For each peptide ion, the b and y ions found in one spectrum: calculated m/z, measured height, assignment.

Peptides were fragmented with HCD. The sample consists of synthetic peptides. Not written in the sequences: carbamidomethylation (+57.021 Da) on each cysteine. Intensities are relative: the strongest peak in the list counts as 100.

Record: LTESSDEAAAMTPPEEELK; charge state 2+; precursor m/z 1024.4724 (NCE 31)
147.113 1 y1
215.139 4 b2
260.197 3 y2
344.182 2 b3
389.239 2 y3
431.214 2 b4
518.282 4 y4
633.273 3 b6
647.325 1 y5
762.315 3 b7
833.352 4 b8
841.430 100 y7
904.389 4 b9
942.478 29 y8
975.427 5 b10
1073.518 18 y9
1106.467 1 b11
1144.555 22 y10
1207.515 2 b12
1215.593 18 y11
1286.630 10 y12
1415.672 3 y13
1530.699 2 y14
1617.731 1 y15
1704.763 1 y16

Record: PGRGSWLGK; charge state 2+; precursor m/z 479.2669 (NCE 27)
147.113 57 y1
155.081 3 b2
204.134 92 y2
311.183 3 b3
317.218 18 y3
321.161 5 b6++
368.204 3 b4
377.703 11 b7++
402.230 3 y7++
406.214 7 b8++
430.741 6 y8++
455.236 4 b5
503.298 3 y4
641.315 41 b6
647.351 5 y6
754.399 100 b7
811.421 67 b8
860.474 6 y8

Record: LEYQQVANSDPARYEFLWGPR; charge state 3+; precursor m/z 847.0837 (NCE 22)
175.119 1 y1
243.134 36 b2
329.193 3 y3
406.197 13 b3
515.273 3 y4
534.256 13 b4
612.320 1 y9++
628.357 1 y5
662.314 14 b5
696.365 41 y11++
736.860 2 b13++
753.878 10 y12++
761.383 29 b6
775.425 4 y6
797.394 13 y13++
818.392 2 b14++
832.420 9 b7
854.416 33 y14++
882.913 2 b15++
889.934 100 y15++
904.468 2 y7
939.468 58 y16++
1003.498 59 y17++
1033.495 2 b9
1067.527 33 y18++
1067.531 33 y8
1149.059 34 y19++
1213.580 4 y20++

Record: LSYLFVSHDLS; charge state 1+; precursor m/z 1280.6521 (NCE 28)
364.187 18 b3
471.220 68 y4
477.271 17 b4
558.252 89 y5
624.339 15 b5
657.320 31 y6
723.408 12 b6
804.389 29 y7
810.440 6 b7
917.473 13 y8
947.499 22 b8
1062.526 100 b9
1080.536 9 y9
1167.568 3 y10
1175.609 69 b10

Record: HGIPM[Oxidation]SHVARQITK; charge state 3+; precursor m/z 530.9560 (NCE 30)
147.113 82 y1
195.088 60 b2
248.160 31 y2
308.172 58 b3
388.679 21 b7++
438.213 6 b8++
476.788 11 y8++
615.812 12 b11++
639.292 10 b6
642.348 100 y11++
672.354 27 b12++
698.890 10 y12++
716.441 30 y6
722.878 10 b13++
727.401 66 y13++
815.510 25 y7

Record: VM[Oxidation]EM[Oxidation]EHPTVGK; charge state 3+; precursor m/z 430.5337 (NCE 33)
147.113 26 y1
204.134 59 y2
247.111 13 b2
251.155 39 y5++
303.203 29 y3
319.685 4 y6++
395.149 5 b6++
404.250 20 y4
457.724 19 y8++
501.303 100 y5
522.245 19 y9++
595.763 32 y10++
638.362 15 y6
767.405 14 y7
914.440 8 y8
1043.483 4 y9

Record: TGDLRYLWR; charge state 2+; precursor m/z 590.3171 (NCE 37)
159.076 6 b2
175.119 27 y1
274.103 13 b3
361.198 6 y2
387.187 1 b4
397.227 3 y5++
410.222 1 b7++
453.769 100 y6++
474.282 6 y3
503.261 1 b8++
511.283 3 y7++
539.793 2 y8++
543.289 5 b5
637.346 21 y4
706.352 4 b6
819.436 9 b7
1005.515 6 b8

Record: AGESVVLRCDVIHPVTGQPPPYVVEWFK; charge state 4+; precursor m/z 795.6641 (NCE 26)
129.066 1 b2
147.113 1 y1
258.108 1 b3
294.181 2 y2
480.261 2 y3
534.282 5 y8++
582.808 16 y9++
609.303 2 y4
631.334 58 y10++
640.332 2 b18+++
672.683 1 b19+++
705.034 1 b20+++
708.372 5 y5
718.869 5 b13++
767.396 1 b14++
774.398 1 y13++
807.440 4 y6
816.930 4 b15++
867.454 3 b16++
895.965 9 b17++
959.994 100 b18++
970.503 4 y7
1008.520 2 b19++
1067.556 21 y8
1087.520 2 b10
1164.609 14 y9
1261.662 4 y10
1262.644 2 y21++
1299.673 3 b12
1436.731 5 b13

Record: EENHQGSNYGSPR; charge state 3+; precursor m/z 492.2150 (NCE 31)
175.119 5 y1
272.172 22 y2
290.148 4 y5++
359.204 26 y3
416.225 100 y4
579.289 34 y5
608.776 7 y11++
693.331 11 y6
782.306 4 b7
896.349 11 b8